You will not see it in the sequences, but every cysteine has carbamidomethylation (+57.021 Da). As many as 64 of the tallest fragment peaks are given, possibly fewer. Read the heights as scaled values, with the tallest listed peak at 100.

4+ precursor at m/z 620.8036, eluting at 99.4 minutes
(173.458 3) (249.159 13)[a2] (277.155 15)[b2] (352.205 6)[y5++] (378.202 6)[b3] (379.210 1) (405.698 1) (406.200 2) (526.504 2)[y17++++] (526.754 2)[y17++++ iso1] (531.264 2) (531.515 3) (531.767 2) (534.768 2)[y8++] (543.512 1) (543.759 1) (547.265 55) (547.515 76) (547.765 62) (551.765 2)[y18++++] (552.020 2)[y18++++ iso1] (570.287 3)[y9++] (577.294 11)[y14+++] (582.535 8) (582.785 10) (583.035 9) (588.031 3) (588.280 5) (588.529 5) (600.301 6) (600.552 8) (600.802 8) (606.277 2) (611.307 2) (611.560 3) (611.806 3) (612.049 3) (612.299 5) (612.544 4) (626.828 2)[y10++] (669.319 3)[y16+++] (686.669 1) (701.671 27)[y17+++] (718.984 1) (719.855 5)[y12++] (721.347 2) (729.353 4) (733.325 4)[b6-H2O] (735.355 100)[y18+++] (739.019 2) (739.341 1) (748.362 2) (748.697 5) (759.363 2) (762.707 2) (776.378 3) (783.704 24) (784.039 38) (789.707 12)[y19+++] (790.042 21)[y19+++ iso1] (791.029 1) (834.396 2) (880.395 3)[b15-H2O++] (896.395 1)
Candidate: IYTPM(ox)EYKGELASYDMQLRR [99%]
Mods: oxidation on M5; Molecular formula: C109H170N28O34S2; Precursor error: -0.9 ppm; Cleavages seen: 10 of 19; Species: Mus musculus; Residues whose order the peaks leave open: M5-E6, Y7-K8, G9-E10, S13-D15, M16-R20

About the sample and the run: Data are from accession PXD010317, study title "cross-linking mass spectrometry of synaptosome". Species: Mus musculus. Conditions of this sample: run type: fraction series; strain: C57BL/6; material: hippocampus; extract: synaptosome fraction; treatment: DSSO cross-linking; fraction: SCX fraction 18. Digested with trypsin. The instrument was LTQ Orbitrap Elite, and the fragmentation method was CID.